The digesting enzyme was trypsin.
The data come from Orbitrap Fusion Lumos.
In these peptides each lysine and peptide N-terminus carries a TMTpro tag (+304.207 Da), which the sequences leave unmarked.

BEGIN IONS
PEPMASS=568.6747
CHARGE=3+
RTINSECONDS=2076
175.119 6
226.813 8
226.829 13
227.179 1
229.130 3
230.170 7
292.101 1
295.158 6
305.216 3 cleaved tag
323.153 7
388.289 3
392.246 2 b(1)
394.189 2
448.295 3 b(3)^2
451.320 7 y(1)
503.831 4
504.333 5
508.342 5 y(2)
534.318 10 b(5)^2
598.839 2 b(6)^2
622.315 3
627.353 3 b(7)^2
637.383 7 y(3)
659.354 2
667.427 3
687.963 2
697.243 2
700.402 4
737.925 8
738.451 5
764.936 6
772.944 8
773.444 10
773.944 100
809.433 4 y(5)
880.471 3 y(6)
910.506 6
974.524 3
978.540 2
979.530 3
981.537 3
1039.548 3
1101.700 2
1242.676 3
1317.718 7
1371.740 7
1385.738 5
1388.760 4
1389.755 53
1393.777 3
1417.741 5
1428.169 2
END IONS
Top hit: SKAGDEGK, 90%
Precursor mass error: -0.7 ppm; Matched intensity: 13%; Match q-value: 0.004; Stretches of unproven order: G4-D5